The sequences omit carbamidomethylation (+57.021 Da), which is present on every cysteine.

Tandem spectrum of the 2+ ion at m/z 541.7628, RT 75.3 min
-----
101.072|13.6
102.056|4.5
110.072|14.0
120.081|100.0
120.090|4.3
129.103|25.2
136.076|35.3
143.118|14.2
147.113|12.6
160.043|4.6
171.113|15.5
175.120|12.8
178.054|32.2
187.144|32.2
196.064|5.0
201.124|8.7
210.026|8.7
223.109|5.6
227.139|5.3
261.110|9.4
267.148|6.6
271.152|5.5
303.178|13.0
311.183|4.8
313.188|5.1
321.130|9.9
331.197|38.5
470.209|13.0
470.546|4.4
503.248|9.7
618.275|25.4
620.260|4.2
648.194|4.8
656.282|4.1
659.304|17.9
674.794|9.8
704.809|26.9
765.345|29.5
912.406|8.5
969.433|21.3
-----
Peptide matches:
#1 LGFFDGDPSK - 99%
Molecular formula: C50H71N11O16; Mass error: +2.8 ppm; Matched intensity: 49%; Backbone bonds with an ion: 7 of 9; Observed mass: 1081.511 Da; Stretches of unproven order: G6-D7, P8-S9
Explained peaks:
immonium F: 120.08
y1-H2O: 129.10
a2: 143.12
y1: 147.11
b2: 171.11
y3-H2O: 313.19
y3: 331.20
y5: 503.25
y6: 618.28
y7: 765.35
y8: 912.41
y9: 969.43

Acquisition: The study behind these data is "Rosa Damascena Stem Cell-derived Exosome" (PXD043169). Sample organism: Rosa x damascena. Proteins lysed in SDS buffer by boiling, quantified by BCA, 20 µg separated by 12% SDS-PAGE, gel sliced into molecular-weight fractions, reduced, alkylated, in-gel trypsin digested, peptides extracted; LC-MS/MS on Q Exactive. Experimental condition: material: stem cell-derived exosome; extract: SDS-PAGE in-gel tryptic digest. Proteins were cut into peptides with trypsin. Note that the instrument was Q Exactive.